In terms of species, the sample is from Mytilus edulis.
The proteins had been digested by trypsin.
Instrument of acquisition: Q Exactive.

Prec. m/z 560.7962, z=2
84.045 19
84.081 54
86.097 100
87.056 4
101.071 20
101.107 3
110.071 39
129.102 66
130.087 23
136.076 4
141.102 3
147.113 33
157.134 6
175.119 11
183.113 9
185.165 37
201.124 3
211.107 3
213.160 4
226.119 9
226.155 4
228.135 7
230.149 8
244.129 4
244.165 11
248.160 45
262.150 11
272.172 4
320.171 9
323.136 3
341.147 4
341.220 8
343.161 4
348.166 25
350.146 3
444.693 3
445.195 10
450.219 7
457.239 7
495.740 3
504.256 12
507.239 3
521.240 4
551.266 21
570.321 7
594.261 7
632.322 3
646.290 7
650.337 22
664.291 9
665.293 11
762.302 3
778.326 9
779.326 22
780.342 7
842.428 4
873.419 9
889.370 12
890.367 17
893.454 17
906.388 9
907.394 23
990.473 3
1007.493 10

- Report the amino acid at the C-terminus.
  Lysine, i.e. K.

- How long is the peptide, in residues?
  10 residues long.

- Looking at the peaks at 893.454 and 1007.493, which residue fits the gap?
  It works out to 114.039, which fits asparagine (N) (residue mass 114.043).

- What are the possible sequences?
  INDKVTSDTK
Match probability: 0.99
Runners-up: none in contention

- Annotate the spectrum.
  147.113 -> y1; 248.160 -> y2; 450.219 -> y4; 551.266 -> y5; 650.337 -> y6; 893.454 -> y8; 1007.493 -> y9; 504.256 -> y9^2; 228.135 -> b2; 343.161 -> b3; 570.321 -> b5; 873.419 -> b8; 129.102 -> y1-H2O; 130.087 -> y1-NH3; 230.149 -> y2-H2O; 632.322 -> y6-H2O; 990.473 -> y9-NH3; 495.740 -> y9-NH3^2; 211.107 -> b2-NH3; 457.239 -> internal-NDKV; 84.081 -> immonium K-NH3; 86.097 -> immonium L/I; 87.056 -> immonium N; 101.107 -> immonium K